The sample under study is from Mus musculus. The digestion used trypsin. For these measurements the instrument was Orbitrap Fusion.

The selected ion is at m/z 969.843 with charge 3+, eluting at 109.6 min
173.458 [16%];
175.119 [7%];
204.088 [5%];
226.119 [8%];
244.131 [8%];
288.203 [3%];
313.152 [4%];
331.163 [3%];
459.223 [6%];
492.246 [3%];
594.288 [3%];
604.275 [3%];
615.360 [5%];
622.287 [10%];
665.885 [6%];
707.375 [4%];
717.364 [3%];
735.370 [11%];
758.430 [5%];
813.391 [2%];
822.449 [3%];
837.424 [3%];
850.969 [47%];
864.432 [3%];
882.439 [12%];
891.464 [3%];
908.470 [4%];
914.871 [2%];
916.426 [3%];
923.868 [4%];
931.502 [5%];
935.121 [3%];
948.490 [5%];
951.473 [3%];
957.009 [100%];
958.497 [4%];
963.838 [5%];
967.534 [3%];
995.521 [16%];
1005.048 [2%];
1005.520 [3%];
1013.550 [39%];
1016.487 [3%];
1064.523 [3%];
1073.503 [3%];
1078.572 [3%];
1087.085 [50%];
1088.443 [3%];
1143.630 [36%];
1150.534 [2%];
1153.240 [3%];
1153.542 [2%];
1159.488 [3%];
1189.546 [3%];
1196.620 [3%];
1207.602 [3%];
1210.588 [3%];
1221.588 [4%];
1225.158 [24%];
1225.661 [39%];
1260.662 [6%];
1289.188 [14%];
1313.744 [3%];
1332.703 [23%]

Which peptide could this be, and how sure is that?
DKSGAYLFLPDGQGQPYVSLRPPFVR [high]

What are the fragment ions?
175.119	y1
226.119	b2-H2O
244.131	b2
313.152	b3-H2O
331.163	b3
459.223	b5
594.288	a6
604.275	b6-H2O
615.360	y5
622.287	b6
665.885	y11^2
707.375	a7
717.364	b7-H2O
735.370	b7
758.430	y13^2
822.449	y14^2
850.969	y15^2
864.432	b8-H2O
882.439	b8
931.502	y25^3
948.490	y17-NH3^2
957.009	y17^2
963.838	parent-H2O^3
967.534	a9
995.521	b9
1005.048	y18-NH3^2
1013.550	y18^2
1078.572	y19-NH3^2
1087.085	y19^2
1143.630	y20^2
1207.602	b11
1225.158	y21^2
1225.661	y21^2 isotope
1289.188	y23^2
1313.744	y11-NH3
1332.703	y24^2